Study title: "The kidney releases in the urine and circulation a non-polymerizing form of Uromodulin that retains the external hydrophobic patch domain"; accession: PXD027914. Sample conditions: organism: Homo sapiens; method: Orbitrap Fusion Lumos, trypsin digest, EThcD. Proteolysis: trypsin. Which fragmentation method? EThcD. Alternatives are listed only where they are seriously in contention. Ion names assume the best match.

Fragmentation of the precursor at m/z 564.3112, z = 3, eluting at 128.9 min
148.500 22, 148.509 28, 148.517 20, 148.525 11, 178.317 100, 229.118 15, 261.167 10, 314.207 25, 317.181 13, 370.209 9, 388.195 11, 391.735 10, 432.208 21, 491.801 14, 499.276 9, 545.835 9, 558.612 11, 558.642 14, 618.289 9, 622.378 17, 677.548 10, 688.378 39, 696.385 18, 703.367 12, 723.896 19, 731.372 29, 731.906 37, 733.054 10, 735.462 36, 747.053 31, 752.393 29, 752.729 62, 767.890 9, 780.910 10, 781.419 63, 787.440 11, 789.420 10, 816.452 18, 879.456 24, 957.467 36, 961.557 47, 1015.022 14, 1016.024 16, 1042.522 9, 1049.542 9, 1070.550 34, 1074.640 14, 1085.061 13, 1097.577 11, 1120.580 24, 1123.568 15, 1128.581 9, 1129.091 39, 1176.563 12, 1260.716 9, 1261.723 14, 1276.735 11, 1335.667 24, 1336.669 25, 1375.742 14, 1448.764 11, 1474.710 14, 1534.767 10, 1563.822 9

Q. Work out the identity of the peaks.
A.
m/z 545.835: y10 2+
m/z 1276.735: y11 +W
m/z 696.385: y12 2+ +D
m/z 731.906: y13 2+ +A
m/z 789.420: y14 2+ +D
m/z 622.378: z6
m/z 735.462: z7 +L
m/z 961.557: z9 +EP
m/z 1074.640: z10 +I
m/z 1260.716: z11 +W
m/z 1375.742: z12 +D
m/z 688.378: z12 2+
m/z 723.896: z13 2+ +A
m/z 229.118: b2 +ID
m/z 317.181: c3 +IDA
m/z 432.208: c4 +D
m/z 618.289: c5 +W
m/z 731.372: c6 +I
m/z 957.467: c8 +EP
m/z 1070.550: c9 +L
m/z 1335.667: c12 +AGH
m/z 781.419: c14 2+ +LI
m/z 780.910: y14-NH3 2+
m/z 1261.723: z11+H
m/z 1336.669: c12 isotope

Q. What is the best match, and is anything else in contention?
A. IDADWIEPLAGHLIK
Confidence: firm, 99%

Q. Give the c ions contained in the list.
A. c3, c4, c5, c6, c8, c9, c12 and c14.

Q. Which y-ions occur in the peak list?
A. y10, y11, y12, y13 and y14.

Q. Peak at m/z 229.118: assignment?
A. The m/z 229.118 peak is b2, meaning the first 2 residues (ID), charge 1+.

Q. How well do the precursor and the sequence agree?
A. The computed m/z is 564.3103; the error is therefore +1.6 ppm.